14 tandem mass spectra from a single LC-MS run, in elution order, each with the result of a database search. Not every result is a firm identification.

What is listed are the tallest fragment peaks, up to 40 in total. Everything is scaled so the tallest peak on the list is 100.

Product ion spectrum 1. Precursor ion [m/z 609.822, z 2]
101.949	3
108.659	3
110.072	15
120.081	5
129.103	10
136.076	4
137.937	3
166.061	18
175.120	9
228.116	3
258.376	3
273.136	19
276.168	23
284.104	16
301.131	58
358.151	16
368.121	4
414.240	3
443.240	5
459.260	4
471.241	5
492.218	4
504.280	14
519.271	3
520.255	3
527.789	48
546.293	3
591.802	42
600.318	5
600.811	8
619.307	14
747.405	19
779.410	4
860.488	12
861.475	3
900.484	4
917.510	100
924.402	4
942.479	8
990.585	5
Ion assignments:
- 175.120: y1 +R
- 276.168: y2 +T
- 504.280: y4 +VE
- 619.307: y5 +D
- 747.405: y6 +K
- 860.488: y7 +L
- 917.510: y8 +G
- 459.260: y8^2
- 527.789: y9^2 +H
- 301.131: b2 +YH
- 358.151: b3 +G
- 471.241: b4 +L
- 942.479: b8
- 900.484: y8-NH3
- 519.271: y9-NH3^2
- 273.136: a2
- 443.240: a4
- 600.318: precursor-H2O^2
- 600.811: precursor-NH3^2
- 414.240: internal GLKD
- 110.072: imm H
- 136.076: imm Y
Call: YHGLKDVETR picked at isotope +1
Confidence: 0.99
Formula: C53H84N16O17 | Neutral mass: 1217.629 Da (M+1 peak)

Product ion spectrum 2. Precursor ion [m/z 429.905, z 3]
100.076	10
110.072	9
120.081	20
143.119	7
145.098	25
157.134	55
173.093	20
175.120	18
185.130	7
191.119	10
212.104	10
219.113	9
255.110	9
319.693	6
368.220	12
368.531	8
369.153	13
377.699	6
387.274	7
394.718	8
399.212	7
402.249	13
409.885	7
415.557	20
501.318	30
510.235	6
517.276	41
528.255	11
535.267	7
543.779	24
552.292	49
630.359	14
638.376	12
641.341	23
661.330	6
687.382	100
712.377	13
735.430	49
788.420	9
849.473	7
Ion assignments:
- 175.120: y1 +R
- 387.274: y3 +VL
- 501.318: y4 +N
- 638.376: y5 +H
- 319.693: y5^2
- 735.430: y6 +P
- 368.220: y6^2
- 849.473: y7 +N
- 552.292: y10^2 +GT(-18.01)N
- 368.531: y10^3
- 185.130: b2 +AI
- 543.779: y10-NH3^2
- 535.267: b6-H2O
- 157.134: a2
- 212.104: internal NP
- 255.110: internal GT(-18.01)N
- 369.153: internal GT(-18.01)NN
- 110.072: imm H
Call: AIGT(-18.01)NNPHNVLR
Confidence: 0.85
Formula: C55H90N20O16 | Neutral mass: 1286.693 Da

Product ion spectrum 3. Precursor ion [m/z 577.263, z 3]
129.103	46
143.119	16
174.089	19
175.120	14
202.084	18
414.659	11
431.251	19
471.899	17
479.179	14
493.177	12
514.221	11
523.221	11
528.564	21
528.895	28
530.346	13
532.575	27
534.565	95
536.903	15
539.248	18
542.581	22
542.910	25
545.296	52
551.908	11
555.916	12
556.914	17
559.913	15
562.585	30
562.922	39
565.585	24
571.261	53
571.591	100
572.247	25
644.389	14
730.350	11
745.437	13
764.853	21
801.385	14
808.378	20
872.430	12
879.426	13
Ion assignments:
- 530.346: y4
- 644.389: y5 +N
- 745.437: y6 +T
- 471.899: y12^3
- 764.853: y13^2 +D
- 808.378: y14^2 +S
- 539.248: y14^3
- 202.084: b2 +NS
- 129.103: y1-H2O
- 174.089: a2
- 571.261: precursor-H2O^3
- 571.591: precursor-NH3^3
Call: NSDALTSEETNNIRK plus a calcium ion in place of two protons (+37.947 Da), site not determined
Confidence: 0.40
Neutral mass: 1728.767 Da

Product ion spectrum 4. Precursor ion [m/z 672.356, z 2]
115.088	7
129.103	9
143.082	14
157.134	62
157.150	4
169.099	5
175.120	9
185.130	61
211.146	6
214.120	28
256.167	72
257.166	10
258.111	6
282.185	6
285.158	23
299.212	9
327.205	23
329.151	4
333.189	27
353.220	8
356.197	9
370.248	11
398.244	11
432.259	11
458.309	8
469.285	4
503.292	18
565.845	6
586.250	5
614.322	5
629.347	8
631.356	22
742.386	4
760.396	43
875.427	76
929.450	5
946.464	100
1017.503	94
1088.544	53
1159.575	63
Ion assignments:
- 175.120: y1 +R
- 333.189: y3 +SA
- 432.259: y4 +V
- 503.292: y5 +A
- 631.356: y6 +Q
- 760.396: y7 +Q(+0.98)
- 875.427: y8 +D
- 946.464: y9 +A
- 1017.503: y10 +A
- 1088.544: y11 +A
- 1159.575: y12 +A
- 185.130: b2 +AI
- 256.167: b3 +A
- 327.205: b4 +A
- 398.244: b5 +A
- 469.285: b6 +A
- 614.322: y6-NH3
- 742.386: y7-H2O
- 157.134: a2
- 299.212: a4
- 370.248: a5
- 115.088: internal AA-CO
- 143.082: internal AA
- 214.120: internal AAA
- 258.111: internal Q(+0.98)Q
- 285.158: internal AAAA
Call: AIAAAADQ(+0.98)QAVSAR
Confidence: 0.98
Formula: C55H94N18O21 | Neutral mass: 1342.697 Da

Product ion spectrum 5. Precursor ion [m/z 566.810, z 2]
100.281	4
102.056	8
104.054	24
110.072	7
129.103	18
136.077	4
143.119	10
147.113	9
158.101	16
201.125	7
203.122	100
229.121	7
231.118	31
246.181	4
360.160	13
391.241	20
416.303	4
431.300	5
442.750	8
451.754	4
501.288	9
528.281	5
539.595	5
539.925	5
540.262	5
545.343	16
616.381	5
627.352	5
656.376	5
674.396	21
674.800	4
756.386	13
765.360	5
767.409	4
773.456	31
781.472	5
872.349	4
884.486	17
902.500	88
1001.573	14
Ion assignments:
- 147.113: y1 +K
- 246.181: y2 +V
- 431.300: y4 +GK
- 545.343: y5 +N
- 773.456: y7 +VE
- 902.500: y8 +E
- 451.754: y8^2
- 1001.573: y9 +V
- 501.288: y9^2
- 231.118: b2 +MV
- 360.160: b3 +E
- 129.103: y1-H2O
- 656.376: y6-H2O
- 884.486: y8-H2O
- 442.750: y8-H2O^2
- 203.122: a2
- 201.125: internal VE-CO
- 229.121: internal VE
- 102.056: imm E
- 104.054: imm M
Call: MVEVENGKVK
Confidence: 0.99
Formula: C48H85N13O16S | Neutral mass: 1131.605 Da | Peptide ends: one end was not made by the enzyme

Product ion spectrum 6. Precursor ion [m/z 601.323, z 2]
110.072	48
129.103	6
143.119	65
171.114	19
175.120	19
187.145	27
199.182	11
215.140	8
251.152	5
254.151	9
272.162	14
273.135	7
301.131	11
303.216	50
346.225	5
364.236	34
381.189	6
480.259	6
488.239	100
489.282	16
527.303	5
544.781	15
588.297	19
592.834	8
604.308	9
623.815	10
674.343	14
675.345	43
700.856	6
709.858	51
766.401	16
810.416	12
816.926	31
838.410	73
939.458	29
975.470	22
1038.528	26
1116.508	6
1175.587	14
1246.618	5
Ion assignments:
- 175.120: y1 +R
- 303.216: y2 +K
- 489.282: y4 +GE
- 604.308: y5 +D
- 675.345: y6 +A
- 838.410: y7 +Y
- 975.470: y8 +H
- 488.239: y8^2
- 544.781: y9^2 +L
- 364.236: b3 +LLH
- 527.303: b4 +Y
- 346.225: b3-H2O
- 199.182: a2
- 251.152: internal LH
- 273.135: internal HY-CO
- 301.131: internal HY
- 110.072: imm H
Call: LLHYADGEKR
Confidence: 0.99
Formula: C53H84N16O16 | Neutral mass: 1200.631 Da | Peptide ends: one end was not made by the enzyme

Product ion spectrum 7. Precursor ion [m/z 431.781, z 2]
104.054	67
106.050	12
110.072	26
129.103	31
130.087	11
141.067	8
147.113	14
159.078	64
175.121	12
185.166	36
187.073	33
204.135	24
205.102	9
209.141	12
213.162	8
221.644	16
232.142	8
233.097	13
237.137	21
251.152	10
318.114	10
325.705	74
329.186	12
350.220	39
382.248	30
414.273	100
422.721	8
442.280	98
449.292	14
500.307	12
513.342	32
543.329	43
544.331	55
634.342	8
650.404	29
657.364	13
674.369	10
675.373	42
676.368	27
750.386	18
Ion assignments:
- 147.113: y1 +K
- 204.135: y2 +G
- 414.273: y4 +PL
- 513.342: y5 +V
- 650.404: y6 +H
- 325.705: y6^2
- 382.248: y7^2 +L
- 213.162: b2 +VL
- 350.220: b3 +H
- 449.292: b4 +V
- 129.103: y1-H2O
- 130.087: y1-NH3
- 185.166: a2
- 110.072: imm H
Call: VLHVPLGK
Confidence: 0.99
Formula: C41H71N11O9 | Neutral mass: 861.547 Da | Peptide ends: one end was not made by the enzyme

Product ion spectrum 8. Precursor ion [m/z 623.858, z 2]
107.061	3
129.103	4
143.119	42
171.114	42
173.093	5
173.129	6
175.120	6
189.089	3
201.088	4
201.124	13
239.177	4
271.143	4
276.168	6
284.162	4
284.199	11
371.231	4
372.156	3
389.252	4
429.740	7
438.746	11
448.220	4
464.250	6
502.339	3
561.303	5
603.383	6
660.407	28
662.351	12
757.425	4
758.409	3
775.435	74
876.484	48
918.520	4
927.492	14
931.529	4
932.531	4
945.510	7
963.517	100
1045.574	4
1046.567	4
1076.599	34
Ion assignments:
- 175.120: y1 +R
- 276.168: y2 +T
- 389.252: y3 +I
- 502.339: y4 +L
- 603.383: y5 +T
- 660.407: y6 +G
- 775.435: y7 +N(+0.98)
- 876.484: y8 +T
- 438.746: y8^2
- 963.517: y9 +S
- 1076.599: y10 +I
- 171.114: b2 +AV
- 284.199: b3 +I
- 371.231: b4 +S
- 757.425: y7-H2O
- 758.409: y7-NH3
- 429.740: y8-H2O^2
- 945.510: y9-H2O
- 143.119: a2
- 173.129: internal IS-CO
- 189.089: internal ST
- 201.124: internal IS
Call: AVISTN(+0.98)GTLITR
Confidence: 0.99
Formula: C53H95N15O19 | Neutral mass: 1245.701 Da

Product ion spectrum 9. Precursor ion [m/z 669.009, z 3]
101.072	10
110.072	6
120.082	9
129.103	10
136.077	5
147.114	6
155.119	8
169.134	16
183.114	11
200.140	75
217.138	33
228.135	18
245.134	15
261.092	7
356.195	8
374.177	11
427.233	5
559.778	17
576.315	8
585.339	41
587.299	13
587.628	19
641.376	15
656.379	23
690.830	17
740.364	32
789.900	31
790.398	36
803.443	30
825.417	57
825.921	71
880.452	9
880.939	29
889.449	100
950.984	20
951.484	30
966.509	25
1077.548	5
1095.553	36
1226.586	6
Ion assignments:
- 559.778: y9^2
- 690.830: y11^2 +FD
- 740.364: y12^2 +V
- 789.900: y13^2 +V
- 825.417: y14^2 +A
- 889.449: y15^2 +Q
- 228.135: b2 +NI
- 356.195: b3 +Q
- 427.233: b4 +A
- 880.939: y15-NH3^2
- 200.140: a2
- 101.072: imm Q
- 110.072: imm H
- 120.082: imm F
- 136.077: imm Y
- 790.398: y13^2 13C
- 825.921: y14^2 13C
Call: NIQAVVFDRN(-17.03)GYIYHGR
Confidence: 0.35
Neutral mass: 2004.005 Da

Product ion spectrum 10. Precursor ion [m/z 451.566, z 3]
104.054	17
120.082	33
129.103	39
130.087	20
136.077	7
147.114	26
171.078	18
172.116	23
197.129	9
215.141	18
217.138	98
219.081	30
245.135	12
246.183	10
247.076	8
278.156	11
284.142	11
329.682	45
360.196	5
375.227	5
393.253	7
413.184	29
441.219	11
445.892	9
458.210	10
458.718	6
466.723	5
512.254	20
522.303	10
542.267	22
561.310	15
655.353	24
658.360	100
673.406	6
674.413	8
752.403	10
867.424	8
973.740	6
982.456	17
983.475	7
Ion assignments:
- 147.114: y1 +K
- 246.183: y2 +V
- 393.253: y3 +F
- 197.129: y3^2
- 522.303: y4 +E
- 752.403: y6 +FT(-18.01)
- 867.424: y7 +D
- 982.456: y8 +D
- 129.103: y1-H2O
- 130.087: y1-NH3
- 445.892: precursor-NH3^3
- 120.082: imm F
Call: KEIDDFT(-18.01)EFVK
Confidence: 0.65
Lower-ranked matches: KEIDD(-18.01)FTEFVK, probability 0.15; KEID(-18.01)DFTEFVK, probability 0.05
Positional isomers that this scan does not fully resolve.
Neutral mass: 1351.676 Da

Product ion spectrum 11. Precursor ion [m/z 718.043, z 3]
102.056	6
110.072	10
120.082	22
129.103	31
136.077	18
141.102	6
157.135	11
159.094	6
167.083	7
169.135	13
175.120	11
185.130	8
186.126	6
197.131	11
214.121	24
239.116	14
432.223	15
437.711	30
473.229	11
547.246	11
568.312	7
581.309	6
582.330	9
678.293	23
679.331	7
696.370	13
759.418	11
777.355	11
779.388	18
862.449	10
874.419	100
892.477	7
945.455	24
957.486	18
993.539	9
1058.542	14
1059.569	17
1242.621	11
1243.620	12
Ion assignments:
- 175.120: y1 +R
- 432.223: y4 +AAD
- 547.246: y5 +D
- 678.293: y6 +M
- 777.355: y7 +V
- 874.419: y8 +P
- 437.711: y8^2
- 945.455: y9 +A
- 473.229: y9^2
- 1058.542: y10 +L
- 1242.621: y12 +PS
- 214.121: b2 +VN
- 568.312: b6
- 186.126: a2
- 157.135: internal LA-CO
- 169.135: internal PV-CO
- 185.130: internal LA
- 197.131: internal PV
- 582.330: internal PGTVLN
- 1243.620: y12 13C
Call: VNPGTVLNNPSLAPVMDAADR picked at isotope +1
Confidence: 0.95
Formula: C91H151N27O31S | Neutral mass: 2151.107 Da (M+1 peak)

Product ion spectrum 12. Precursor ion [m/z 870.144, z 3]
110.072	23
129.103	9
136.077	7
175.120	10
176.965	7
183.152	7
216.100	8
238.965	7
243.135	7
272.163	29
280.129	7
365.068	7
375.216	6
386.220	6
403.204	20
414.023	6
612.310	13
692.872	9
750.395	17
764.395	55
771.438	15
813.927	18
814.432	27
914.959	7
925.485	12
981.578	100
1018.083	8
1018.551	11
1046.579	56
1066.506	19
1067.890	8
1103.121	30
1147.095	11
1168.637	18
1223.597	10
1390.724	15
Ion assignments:
- 175.120: y1 +R
- 771.438: y7
- 386.220: y7^2
- 981.578: y9 +PL
- 1046.579: y19^2
- 1103.121: y20^2 +I
- 1168.637: y21^2 +M
- 272.163: b3 +TGL
- 403.204: b4 +M
- 1390.724: b13
- 764.395: b14^2 +H
- 813.927: b15^2 +V
- 110.072: imm H
- 814.432: b15^2 13C
Call: TGLMIGSVNDRFVHVPLPLVTGER picked at isotope +1
Confidence: 0.90
Formula: C116H191N33O33S | Neutral mass: 2607.410 Da (M+1 peak)

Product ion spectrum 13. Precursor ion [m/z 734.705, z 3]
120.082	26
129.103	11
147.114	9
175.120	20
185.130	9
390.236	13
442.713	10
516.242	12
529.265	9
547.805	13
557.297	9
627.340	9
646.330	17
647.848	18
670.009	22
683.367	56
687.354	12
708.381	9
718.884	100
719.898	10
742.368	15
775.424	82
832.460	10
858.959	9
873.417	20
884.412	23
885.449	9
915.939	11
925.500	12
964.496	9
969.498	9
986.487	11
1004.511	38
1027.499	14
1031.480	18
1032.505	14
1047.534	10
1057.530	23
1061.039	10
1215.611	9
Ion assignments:
- 175.120: y1 +R
- 627.340: y5
- 742.368: y6 +D
- 873.417: y7 +M
- 986.487: y8 +L
- 1057.530: y9 +A
- 529.265: y9^2
- 884.412: b8
- 442.713: b8^2
- 1031.480: b9 +F
- 516.242: b9^2
- 1215.611: b11 +LA
- 120.082: imm F
Call: PRIASEDDFLALMDAHFPR picked at isotope +1
Confidence: 0.90
Formula: C98H149N27O29S | Neutral mass: 2201.093 Da (M+1 peak)

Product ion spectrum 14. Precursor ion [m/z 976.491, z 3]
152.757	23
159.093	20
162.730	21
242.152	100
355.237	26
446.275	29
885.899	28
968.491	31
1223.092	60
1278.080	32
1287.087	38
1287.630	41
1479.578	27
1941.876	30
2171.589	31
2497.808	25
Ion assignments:
- 446.275: y3 +WIK
- 885.899: y16^2
- 242.152: b3 +AGL
- 355.237: b4 +I
- 1278.080: y24-NH3^2
- 159.093: imm W
Call: AGLIQAEAFIAAHVEDAGVSEDGNDWIK picked at isotope +1
Confidence: 0.55
Neutral mass: 2926.451 Da (M+1 peak)

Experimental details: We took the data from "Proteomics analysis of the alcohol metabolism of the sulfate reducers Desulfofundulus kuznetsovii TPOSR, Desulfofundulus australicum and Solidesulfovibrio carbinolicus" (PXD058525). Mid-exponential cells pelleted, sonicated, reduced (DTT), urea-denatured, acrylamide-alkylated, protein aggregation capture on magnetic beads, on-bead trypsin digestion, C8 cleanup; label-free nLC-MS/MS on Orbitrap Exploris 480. Sample conditions: material: cells; genotype: wild type; treatment: electron donor: ethanol; dose: 20 mM; medium: sulfate basal medium with cobalt and vitamin B12; time: mid-exponential phase. The protease used was trypsin. Instrument: Orbitrap Exploris 480 (fragmentation by HCD).